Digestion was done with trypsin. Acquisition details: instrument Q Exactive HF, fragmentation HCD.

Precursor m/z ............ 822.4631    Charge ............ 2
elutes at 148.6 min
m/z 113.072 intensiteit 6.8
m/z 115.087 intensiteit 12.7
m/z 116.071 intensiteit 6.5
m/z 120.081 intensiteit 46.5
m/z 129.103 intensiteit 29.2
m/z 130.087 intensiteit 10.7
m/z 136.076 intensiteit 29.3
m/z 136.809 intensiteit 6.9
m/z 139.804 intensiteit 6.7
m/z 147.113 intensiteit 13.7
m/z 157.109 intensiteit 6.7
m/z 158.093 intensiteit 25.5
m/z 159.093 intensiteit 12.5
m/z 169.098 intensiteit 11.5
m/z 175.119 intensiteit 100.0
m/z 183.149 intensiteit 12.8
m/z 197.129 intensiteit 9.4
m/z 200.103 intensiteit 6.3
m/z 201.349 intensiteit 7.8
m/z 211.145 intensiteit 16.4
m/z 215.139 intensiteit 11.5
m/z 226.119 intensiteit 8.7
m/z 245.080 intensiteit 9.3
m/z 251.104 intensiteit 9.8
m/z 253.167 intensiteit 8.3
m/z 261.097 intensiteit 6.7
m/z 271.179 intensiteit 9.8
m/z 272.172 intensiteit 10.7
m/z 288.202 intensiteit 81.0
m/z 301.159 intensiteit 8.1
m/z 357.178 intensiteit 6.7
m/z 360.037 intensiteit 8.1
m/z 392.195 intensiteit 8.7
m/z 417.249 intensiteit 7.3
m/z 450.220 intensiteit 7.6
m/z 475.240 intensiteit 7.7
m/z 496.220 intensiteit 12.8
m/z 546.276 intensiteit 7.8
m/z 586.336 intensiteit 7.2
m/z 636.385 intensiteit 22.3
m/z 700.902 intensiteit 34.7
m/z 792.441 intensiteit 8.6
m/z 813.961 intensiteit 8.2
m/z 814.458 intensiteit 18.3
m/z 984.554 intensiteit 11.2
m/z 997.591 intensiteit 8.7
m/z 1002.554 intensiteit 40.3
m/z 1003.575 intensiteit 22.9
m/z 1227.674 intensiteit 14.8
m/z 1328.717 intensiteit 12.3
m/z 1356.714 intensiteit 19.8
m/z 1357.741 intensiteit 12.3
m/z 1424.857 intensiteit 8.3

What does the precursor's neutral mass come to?
The value is 1642.912 Da, the product of (m/z − 1.00728) and 2.

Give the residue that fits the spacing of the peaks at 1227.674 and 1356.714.
The gap is 129.040, which matches glutamate (E), residue mass 129.043.

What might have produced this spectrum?
KDELRPIVFEEIR
Confidence in the match: 0.99

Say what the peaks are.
[(175.12, "y1"), (288.20, "y2"), (120.08, "imm. F"), (1002.55, "y8"), (700.90, "y11^2+"), (158.09, "y1-NH3"), (636.39, "y10^2+"), (1356.71, "b11"), (211.15, "int PI"), (1227.67, "b10"), (183.15, "int PI-CO"), (1328.72, "a11"), (984.55, "y8-H2O"), (271.18, "y2-NH3"), (226.12, "b2-H2O"), (792.44, "y6"), (813.96, "parent-NH3^2+"), (417.25, "y3"), (157.11, "y1-H2O")]

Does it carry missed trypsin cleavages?
The number of missed sites is 1: after K1.